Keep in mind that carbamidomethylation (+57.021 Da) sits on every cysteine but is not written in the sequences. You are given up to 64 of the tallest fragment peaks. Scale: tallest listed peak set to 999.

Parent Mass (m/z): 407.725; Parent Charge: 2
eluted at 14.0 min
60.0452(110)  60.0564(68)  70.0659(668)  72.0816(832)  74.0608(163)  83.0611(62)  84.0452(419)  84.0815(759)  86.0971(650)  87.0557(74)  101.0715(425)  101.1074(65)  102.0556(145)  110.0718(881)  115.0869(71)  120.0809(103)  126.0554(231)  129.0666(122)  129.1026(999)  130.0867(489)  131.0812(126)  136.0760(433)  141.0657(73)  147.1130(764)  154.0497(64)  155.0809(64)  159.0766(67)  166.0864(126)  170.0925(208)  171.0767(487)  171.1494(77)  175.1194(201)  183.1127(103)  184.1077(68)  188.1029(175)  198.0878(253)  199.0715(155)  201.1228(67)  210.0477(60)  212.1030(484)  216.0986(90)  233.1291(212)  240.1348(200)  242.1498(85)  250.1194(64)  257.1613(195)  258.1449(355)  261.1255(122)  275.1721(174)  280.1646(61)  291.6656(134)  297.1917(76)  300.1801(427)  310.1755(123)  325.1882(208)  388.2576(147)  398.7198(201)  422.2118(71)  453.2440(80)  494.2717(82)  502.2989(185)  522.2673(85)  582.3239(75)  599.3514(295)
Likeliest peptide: QSPNIQK
Posterior probability: 0.99
Could also be: none close
Formula: C34H59N11O12
Cleavages seen: 5 of 6
Protein match: 4-coumarate--CoA ligase (acs-14, Q19339)
Species: Caenorhabditis elegans
Neutral mass: 813.435 Da
Ion assignments: y1 at 147.1130; y2 at 275.1721; y3 at 388.2576; y4 at 502.2989; y5 at 599.3514; y5²⁺ at 300.1801; b2 at 216.0986; y1-H2O at 129.1026; y1-NH3 at 130.0867; y2-H2O at 257.1613; y2-NH3 at 258.1449; y5-NH3 at 582.3239; y5-NH3²⁺ at 291.6656; b2-H2O at 198.0878; b2-NH3 at 199.0715; b5-H2O at 522.2673; a1 at 101.0715; a2 at 188.1029; parent-H2O²⁺ at 398.7198; internal PNI at 325.1882; internal PNIQ at 453.2440; immonium S at 60.0452; immonium P at 70.0659; immonium Q-NH3 at 84.0452; immonium K-NH3 at 84.0815; immonium L/I at 86.0971; immonium N at 87.0557; immonium K at 101.1074

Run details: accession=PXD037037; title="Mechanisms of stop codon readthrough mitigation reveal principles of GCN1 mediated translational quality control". The study's record names Caenorhabditis elegans and Homo sapiens. Proteins were proteolysed with trypsin. Spectra were acquired by HCD fragmentation; the instrument was Q Exactive HF.